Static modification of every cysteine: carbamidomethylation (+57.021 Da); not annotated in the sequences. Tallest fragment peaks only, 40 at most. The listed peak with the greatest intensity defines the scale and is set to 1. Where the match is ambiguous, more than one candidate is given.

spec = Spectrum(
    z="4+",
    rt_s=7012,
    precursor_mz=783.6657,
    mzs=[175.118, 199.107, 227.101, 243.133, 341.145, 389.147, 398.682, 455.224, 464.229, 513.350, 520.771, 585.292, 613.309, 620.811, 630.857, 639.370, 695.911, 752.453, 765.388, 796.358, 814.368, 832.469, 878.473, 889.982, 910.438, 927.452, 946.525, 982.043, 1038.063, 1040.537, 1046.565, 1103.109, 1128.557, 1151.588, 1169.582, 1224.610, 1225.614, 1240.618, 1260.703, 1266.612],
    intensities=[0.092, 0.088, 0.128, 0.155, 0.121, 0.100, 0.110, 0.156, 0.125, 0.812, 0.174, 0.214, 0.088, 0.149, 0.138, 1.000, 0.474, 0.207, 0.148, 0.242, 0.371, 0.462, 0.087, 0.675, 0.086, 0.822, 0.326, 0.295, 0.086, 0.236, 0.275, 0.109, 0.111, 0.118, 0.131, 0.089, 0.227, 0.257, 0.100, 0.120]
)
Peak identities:
  175.12 y1
  199.11 int PT
  227.10 b2-NH3
  243.13 int LE
  389.15 int LDC
  398.68 b9-H2O++
  455.22 b10-H2O++
  464.23 b10++
  513.35 y4
  520.77 b11++
  585.29 b12++
  620.81 b13++
  630.86 y11-NH3++
  639.37 y11++
  695.91 y12++
  752.45 y13++
  796.36 b9-H2O
  814.37 b9
  832.47 y14++
  889.98 y15++
  927.45 b10
  946.53 y16++
  982.04 y17++
  1040.54 b11
  1046.57 y18++
  1103.11 y19++
  1169.58 b12
  1240.62 b13
  1260.70 y11-NH3
Proposed peptides:
  KDGNASGT[Dehydrated]TLLEALDCILPPTRPTDKPLR 0.15
  KDGNASGTT[Dehydrated]LLEALDCILPPTRPTDKPLR 0.15
  KD[Dehydrated]GNASGTTLLEALDCILPPTRPTDKPLR 0.05
Observed mass: 3130.634 Da

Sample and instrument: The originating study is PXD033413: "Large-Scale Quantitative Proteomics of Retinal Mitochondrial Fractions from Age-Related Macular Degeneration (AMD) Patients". Sample: Homo sapiens. Recorded for this sample: material: retinal pigment epithelium, organelle-enriched fraction; clinical group: no AMD (Minnesota Grading System stage 1). The peptides come from proteins digested with trypsin. Instrument = Orbitrap Fusion Lumos.